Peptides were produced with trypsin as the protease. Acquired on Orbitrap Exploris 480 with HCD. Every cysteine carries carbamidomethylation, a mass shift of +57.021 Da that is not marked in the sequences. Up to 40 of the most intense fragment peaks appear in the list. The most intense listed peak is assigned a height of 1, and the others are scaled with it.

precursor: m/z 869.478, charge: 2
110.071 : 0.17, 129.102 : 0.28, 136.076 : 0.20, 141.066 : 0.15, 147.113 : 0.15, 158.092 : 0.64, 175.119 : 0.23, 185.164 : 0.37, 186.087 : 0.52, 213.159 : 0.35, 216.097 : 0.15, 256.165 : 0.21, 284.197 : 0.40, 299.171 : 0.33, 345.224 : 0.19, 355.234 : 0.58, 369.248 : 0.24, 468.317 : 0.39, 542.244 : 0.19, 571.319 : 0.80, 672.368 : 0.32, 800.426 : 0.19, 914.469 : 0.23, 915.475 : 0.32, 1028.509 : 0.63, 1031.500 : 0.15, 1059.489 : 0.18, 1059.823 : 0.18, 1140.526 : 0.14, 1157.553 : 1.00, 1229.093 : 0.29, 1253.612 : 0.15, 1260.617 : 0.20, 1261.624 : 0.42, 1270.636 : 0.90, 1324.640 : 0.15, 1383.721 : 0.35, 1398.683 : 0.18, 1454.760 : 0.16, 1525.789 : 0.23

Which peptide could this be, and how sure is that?
IVAALLENNQTPEGIR
Estimated probability: 0.99

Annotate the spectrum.
175.119  y(1)+
345.224  y(3)+
571.319  y(5)+
672.368  y(6)+
800.426  y(7)+
914.469  y(8)+
1028.509  y(9)+
1157.553  y(10)+
1270.636  y(11)+
1383.721  y(12)+
1454.760  y(13)+
1525.789  y(14)+
213.159  b(2)+
284.197  b(3)+
355.234  b(4)+
468.317  b(5)+
158.092  y(1)-NH3+
1140.526  y(10)-NH3+
1253.612  y(11)-NH3+
185.164  a(2)+
256.165  int. AAL
369.248  int. AALL

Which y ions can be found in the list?
y1, y3, y5, y6, y7, y8, y9, y10, y11, y12, y13 and y14.

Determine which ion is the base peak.
For m/z 1157.553, the assignment is y(10)+: the last 10 residues (ENNQTPEGIR), charge 1+.

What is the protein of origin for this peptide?
Serine--tRNA ligase (BT_4312, Q89ZR4, Bacteroides thetaiotaomicron), residues 394 to 409; it is shared, with other genes numbering 10.

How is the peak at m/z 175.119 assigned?
The ion observed at m/z 175.119 is y(1)+. It represents the last residue (R), charge 1+.